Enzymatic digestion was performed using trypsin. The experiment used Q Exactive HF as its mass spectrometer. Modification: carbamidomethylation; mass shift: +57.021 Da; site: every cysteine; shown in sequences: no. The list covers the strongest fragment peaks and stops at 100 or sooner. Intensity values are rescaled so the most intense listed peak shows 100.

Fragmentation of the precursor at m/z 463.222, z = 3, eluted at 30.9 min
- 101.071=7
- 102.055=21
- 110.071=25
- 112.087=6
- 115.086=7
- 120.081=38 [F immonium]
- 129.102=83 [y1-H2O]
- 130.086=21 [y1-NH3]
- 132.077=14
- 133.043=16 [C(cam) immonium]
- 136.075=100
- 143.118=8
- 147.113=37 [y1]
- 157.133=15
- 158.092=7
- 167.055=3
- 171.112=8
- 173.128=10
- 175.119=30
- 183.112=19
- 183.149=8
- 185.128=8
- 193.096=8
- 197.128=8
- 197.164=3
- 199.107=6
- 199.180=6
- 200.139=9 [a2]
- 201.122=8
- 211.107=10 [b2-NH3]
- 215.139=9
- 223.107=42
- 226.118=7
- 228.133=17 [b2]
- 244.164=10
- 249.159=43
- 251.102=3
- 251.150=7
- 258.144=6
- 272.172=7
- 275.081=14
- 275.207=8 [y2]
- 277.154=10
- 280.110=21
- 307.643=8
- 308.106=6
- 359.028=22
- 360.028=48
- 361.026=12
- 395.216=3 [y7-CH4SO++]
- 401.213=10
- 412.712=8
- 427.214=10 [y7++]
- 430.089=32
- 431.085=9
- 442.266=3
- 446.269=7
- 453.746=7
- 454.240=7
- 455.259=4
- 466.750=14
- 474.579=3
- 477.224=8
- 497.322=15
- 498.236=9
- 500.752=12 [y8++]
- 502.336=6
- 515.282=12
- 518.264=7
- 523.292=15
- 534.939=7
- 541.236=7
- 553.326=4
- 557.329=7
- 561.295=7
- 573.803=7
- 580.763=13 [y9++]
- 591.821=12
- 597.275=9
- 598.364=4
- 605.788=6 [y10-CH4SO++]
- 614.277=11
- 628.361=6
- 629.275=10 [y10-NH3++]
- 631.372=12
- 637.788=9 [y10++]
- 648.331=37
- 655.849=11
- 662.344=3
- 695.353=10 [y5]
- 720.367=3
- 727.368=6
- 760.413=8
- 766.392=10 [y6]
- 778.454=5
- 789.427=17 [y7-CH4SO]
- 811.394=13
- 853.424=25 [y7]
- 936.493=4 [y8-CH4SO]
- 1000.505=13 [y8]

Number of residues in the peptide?
Peptide length = 11 residues.

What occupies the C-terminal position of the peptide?
K, lysine.

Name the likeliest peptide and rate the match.
1) LNCFSACM(ox)LKK - 99%
Likely interfering peptide: LYSDSLAR, charge 2, m/z 462.74; its peaks: y1 175.119, b2 277.154, y4 446.269, y5 561.295, y6 648.331, y7 811.394